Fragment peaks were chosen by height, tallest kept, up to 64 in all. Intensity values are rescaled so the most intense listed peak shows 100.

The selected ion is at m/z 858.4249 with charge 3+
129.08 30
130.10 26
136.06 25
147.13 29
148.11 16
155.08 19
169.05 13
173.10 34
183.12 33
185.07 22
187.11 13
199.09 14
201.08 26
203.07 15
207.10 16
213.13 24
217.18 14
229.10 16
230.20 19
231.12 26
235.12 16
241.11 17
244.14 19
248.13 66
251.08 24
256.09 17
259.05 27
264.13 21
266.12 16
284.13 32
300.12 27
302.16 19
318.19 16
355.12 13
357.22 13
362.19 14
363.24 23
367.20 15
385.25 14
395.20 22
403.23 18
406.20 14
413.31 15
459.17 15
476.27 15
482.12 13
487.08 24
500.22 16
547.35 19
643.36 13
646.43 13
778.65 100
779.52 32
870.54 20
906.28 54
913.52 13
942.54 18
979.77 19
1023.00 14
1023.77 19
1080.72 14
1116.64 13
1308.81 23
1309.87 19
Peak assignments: y1 147.13, y2 248.13, y3 363.24, y4 476.27, y5 547.35, y6 646.43, y9 913.52, y13^3+ 487.08, y14^2+ 778.65, b2 201.08, b3 302.16, y1-H2O 129.08, y2-H2O 230.20, y2-NH3 231.12, y4-NH3 459.17, y17-H3PO4^2+ 906.28, y18-H3PO4^2+ 979.77, b2-H2O 183.12, b3-H2O 284.13, b5-H2O 500.22, a2 173.10, a4 or b8-H3PO4^2+ 403.23, b15-H2O^2+ or y16-H3PO4^2+ 870.54, imm. Y 136.06
Putative IDs:
- EATESFAS[Phospho]DPILYRPVAVALDTK | 0.98
Mods: phosphorylation on S8 | Formula: C112H178N27O40P | Calculated monoisotopic mass: 2572.2462 Da | Precursor error: +2.6 ppm | Backbone bonds with an ion: 11 of 22 | From protein: Pyruvate kinase PKM (Pkm, P52480) | Organism: Mus musculus | Precursor neutral mass: 2572.253 Da

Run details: The sample originates from Mus musculus. For these measurements the instrument was Orbitrap Fusion Lumos. Low-resolution MS/MS; allow 0.5 m/z on fragment masses.